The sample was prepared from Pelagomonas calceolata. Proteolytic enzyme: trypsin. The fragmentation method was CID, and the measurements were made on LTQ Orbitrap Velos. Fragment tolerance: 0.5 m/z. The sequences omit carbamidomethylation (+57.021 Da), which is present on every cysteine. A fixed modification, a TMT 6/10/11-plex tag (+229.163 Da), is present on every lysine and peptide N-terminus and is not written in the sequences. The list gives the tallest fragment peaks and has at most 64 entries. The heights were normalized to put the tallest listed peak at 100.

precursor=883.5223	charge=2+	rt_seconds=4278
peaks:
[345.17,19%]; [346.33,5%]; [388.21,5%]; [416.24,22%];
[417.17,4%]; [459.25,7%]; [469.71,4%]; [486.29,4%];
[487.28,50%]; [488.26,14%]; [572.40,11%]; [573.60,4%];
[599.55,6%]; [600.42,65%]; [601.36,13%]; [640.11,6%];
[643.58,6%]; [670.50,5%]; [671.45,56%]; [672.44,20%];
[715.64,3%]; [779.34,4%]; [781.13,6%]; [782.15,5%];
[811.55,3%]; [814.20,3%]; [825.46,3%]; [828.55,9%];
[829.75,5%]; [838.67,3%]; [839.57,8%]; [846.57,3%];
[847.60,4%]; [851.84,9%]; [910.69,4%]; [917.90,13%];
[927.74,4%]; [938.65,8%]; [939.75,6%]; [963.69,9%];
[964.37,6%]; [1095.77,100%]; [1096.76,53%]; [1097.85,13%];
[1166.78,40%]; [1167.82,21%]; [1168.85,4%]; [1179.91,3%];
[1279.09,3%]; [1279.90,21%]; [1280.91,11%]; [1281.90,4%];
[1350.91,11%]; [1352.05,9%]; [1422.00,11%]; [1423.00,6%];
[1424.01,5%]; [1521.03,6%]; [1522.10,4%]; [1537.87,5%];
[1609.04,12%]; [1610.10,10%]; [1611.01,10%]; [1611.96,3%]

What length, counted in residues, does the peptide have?
Number of residues: 15.

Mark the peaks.
1095.77 -> y10 | 600.42 -> b4 | 671.45 -> b5 | 1096.76 -> y10 13C | 487.28 -> b3 | 1166.78 -> y11 | 416.24 -> b2 | 1279.90 -> y12 | 1167.82 -> y11 13C | 672.44 -> b5 13C | 345.17 -> b1 | 601.36 -> b4 13C | 1350.91 -> y13 | 572.40 -> a4 | 1422.00 -> y14 | 1280.91 -> y12 13C | 828.55 -> y7 | 1352.05 -> y13 13C | 839.57 -> b7 | 938.65 -> b8 | 459.25 -> a3 | 1423.00 -> y14 13C | 1521.03 -> b13 | 939.75 -> b8 13C | 643.58 -> a5 | 388.21 -> a2 | 1522.10 -> b13 13C | 927.74 -> y8 | 417.17 -> b2 13C | 715.64 -> y6 | 1179.91 -> b10

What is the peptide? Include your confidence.
DAALAPAVLQVLEAR
Match probability: 0.99

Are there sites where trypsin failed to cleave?
None present.